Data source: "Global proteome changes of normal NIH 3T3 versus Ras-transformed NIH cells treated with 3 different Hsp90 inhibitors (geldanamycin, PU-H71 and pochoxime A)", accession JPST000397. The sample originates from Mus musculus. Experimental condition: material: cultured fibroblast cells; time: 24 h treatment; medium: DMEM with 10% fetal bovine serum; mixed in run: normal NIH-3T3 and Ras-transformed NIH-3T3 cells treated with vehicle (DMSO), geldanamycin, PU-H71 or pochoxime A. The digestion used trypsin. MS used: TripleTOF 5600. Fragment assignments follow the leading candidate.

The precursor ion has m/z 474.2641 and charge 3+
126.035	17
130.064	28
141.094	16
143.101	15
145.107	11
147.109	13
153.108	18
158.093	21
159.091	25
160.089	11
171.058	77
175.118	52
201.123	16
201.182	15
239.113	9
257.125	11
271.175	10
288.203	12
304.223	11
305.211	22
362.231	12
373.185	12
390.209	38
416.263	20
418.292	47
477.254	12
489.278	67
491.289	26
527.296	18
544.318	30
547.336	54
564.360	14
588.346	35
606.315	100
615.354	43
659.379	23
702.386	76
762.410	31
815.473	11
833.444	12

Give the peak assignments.
y1-NH3 158.093 | imm. W 159.091 | y1 175.118 | internal LS 201.123 | internal QQ 257.125 | y2-NH3 271.175 | y2 288.203 | cleaved tag 305.211 | y3 416.263 | b1 491.289 | y4-NH3 527.296 | y4 544.318 | b2 606.315 | y5 615.354 | y6 702.386 | y7 815.473

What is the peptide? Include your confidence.
(+304.21)-WDLSAQQIR, probability 0.99

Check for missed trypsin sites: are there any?
No, none.

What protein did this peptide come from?
Thimet oligopeptidase (Thop1, Q8C1A5), residues 26 to 34.

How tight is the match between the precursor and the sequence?
The theoretical value, m/z 474.2665, yields a relative error of -5.1 ppm.